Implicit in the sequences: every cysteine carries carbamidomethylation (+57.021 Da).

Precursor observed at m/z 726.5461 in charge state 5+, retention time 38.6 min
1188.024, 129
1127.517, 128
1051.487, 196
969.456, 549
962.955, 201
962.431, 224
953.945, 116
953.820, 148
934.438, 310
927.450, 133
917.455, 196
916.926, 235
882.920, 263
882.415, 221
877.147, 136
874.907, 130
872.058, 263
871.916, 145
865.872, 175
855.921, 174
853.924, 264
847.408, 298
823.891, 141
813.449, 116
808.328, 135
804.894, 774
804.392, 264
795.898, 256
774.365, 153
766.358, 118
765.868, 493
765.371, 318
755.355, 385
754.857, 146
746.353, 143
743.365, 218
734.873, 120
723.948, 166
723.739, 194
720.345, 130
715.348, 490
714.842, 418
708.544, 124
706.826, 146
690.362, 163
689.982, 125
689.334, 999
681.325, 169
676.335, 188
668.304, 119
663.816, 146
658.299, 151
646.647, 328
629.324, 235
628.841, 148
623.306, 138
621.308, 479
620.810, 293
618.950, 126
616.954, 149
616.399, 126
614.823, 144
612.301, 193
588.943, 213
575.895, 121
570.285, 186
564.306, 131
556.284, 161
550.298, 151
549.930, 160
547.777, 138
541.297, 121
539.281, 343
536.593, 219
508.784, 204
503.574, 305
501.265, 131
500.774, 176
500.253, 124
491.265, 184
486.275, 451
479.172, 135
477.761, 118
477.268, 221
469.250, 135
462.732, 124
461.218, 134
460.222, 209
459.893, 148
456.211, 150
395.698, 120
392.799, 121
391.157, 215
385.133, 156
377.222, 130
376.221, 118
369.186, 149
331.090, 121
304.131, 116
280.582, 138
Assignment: unidentified
Neutral mass: 3627.694 Da

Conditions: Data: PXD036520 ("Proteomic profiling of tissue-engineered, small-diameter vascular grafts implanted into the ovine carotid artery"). The material is from Ovis aries. Proteolytic enzyme: trypsin. What were the spectra measured on? timsTOF Pro.